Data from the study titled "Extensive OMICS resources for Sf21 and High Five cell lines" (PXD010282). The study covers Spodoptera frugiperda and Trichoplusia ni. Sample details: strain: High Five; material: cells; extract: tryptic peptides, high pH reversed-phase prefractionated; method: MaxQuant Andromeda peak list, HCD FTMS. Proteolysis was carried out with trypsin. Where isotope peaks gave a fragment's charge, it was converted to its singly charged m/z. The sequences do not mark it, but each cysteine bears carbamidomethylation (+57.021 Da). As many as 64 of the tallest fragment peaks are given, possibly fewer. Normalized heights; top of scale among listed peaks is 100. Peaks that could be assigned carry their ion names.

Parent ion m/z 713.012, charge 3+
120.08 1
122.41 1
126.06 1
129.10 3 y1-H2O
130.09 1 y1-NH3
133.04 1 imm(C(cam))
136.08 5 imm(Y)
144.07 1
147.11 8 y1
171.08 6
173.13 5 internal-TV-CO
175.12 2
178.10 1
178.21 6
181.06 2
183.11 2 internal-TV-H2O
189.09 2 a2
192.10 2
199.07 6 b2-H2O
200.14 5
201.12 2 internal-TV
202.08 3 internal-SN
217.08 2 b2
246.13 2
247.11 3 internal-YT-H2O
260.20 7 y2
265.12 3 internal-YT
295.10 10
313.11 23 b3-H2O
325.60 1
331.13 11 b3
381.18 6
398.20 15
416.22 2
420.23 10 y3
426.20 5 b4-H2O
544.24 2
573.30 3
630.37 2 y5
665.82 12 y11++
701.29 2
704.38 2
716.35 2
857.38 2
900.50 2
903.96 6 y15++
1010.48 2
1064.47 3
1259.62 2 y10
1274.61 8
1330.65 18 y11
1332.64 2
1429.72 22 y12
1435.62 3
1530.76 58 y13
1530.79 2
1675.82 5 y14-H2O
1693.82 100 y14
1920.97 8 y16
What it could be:
1) ESNIYTVADEDRNPLCLK (99%)
Modifications: only the fixed ones
Elemental formula: C90H145N25O33S
Backbone bonds with an ion: 11 of 17
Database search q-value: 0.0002
Measured neutral mass: 2136.014 Da